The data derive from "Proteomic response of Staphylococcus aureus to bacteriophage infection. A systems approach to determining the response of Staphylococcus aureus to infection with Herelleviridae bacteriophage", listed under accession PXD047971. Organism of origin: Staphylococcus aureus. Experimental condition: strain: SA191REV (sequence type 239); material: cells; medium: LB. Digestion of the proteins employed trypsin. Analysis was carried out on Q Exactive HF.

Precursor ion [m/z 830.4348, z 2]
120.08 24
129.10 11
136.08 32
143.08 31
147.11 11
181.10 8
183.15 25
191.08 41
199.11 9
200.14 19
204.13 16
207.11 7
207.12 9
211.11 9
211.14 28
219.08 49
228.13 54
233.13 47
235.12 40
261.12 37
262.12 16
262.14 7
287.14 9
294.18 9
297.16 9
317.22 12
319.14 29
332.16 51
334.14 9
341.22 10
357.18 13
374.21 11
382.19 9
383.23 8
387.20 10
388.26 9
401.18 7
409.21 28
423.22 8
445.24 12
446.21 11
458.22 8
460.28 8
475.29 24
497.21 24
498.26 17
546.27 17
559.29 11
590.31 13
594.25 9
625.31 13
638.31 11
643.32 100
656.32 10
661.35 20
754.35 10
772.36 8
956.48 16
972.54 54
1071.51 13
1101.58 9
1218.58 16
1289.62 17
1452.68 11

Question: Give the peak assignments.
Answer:
y1-18	129.10
y1	147.11
a2	191.08
y2	204.13
b2	219.08
y3	317.22
b3	332.16
int INL	341.22
int NLE	357.18
int PTIA	383.23
y4	388.26
b4	446.21
y5	475.29
int PTIAD	498.26
b5	559.29
y6	590.31
y7	661.35
y10	972.54
y11	1101.58

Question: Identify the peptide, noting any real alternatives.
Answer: SMINLEPTIADSALGK (confident, 99%)